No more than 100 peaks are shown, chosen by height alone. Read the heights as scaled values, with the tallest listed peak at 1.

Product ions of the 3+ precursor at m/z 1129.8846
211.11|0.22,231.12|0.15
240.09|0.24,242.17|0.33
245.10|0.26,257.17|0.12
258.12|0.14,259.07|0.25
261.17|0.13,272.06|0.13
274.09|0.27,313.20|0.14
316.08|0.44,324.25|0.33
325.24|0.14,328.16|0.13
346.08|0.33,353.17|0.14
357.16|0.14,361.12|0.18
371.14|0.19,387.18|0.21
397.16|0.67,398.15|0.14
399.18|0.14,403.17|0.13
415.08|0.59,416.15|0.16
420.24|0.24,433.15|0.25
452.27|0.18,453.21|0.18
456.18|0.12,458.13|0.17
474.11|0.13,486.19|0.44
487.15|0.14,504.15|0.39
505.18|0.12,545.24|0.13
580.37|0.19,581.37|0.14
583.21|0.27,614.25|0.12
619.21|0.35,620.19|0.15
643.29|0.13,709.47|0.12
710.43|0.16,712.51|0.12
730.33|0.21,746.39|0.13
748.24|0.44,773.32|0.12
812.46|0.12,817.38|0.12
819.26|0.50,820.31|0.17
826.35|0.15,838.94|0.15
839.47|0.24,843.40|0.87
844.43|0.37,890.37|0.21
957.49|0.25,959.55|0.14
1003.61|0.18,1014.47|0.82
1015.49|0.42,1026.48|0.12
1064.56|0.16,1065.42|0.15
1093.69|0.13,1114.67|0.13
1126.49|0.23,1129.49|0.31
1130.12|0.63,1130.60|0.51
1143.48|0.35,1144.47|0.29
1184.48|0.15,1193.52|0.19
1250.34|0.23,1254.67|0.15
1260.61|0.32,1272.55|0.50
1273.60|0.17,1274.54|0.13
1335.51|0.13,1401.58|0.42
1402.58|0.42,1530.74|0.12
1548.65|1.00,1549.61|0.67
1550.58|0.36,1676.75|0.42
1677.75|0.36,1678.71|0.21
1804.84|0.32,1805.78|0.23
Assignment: [Gln->pyro-Glu]-QFSSADEAALKEPIIKKFEEEGNPYYSSAR
Confidence: 99%
Other candidates: nothing close
Mods: cyclisation to pyroglutamate on the N-terminus | Molecular formula: C152H227N37O51 | Calculated monoisotopic mass: 3386.6307 Da | Error: +0.4 ppm | Share of listed intensity explained: 53% | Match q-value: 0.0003 | Source protein: Methylcrotonoyl-CoA carboxylase beta chain, mitochondrial (MCCC2, Q9HCC0) | Location: 496-525 | Neutral mass: 3386.632 Da
Fragment annotation: 420.24 = y4, 583.21 = y5 +Y, 746.39 = y6 +Y, 843.40 = y7 +P, 957.49 = y8 +N, 1014.47 = y9 +G, 1143.48 = y10 +E, 1272.55 = y11 +E, 1401.58 = y12 +E, 1548.65 = y13 +F, 1676.75 = y14 +K, 838.94 = y14^2, 1804.84 = y15 +K, 959.55 = y16^2 +I, 1064.56 = y18^2 +PI, 259.07 = b2 +[Gln->pyro-Glu]-QF, 346.08 = b3 +S, 433.15 = b4 +S, 504.15 = b5 +A, 619.21 = b6 +D, 748.24 = b7 +E, 819.26 = b8 +A, 890.37 = b9 +A, 1260.61 = b12 +LKE, 614.25 = b17^3, 403.17 = y4-NH3, 826.35 = y7-NH3, 1126.49 = y10-NH3, 328.16 = b3-H2O, 486.19 = b5-H2O, 730.33 = b7-H2O, 231.12 = a2, 505.18 = b5 isotope, 620.19 = b6 isotope, 820.31 = b8 isotope, 844.43 = y7 isotope, 1015.49 = y9 isotope, 1144.47 = y10 isotope, 1273.60 = y11 isotope, 1549.61 = y13 isotope, 1677.75 = y14 isotope, 1805.78 = y15 isotope

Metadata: This one is from Homo sapiens. Conditions of this sample: strain: HEK293A; material: cells; genotype: co-transfected NTD-RRP1B and CTD-PP1g split TurboID; treatment: biotin labeling; time: 4 h biotin labeling; extract: streptavidin affinity purification, on-bead digestion. The digesting enzyme was trypsin. Instrument: LTQ Orbitrap; fragmentation: HCD. Fragment m/z values are accurate only to about 0.5.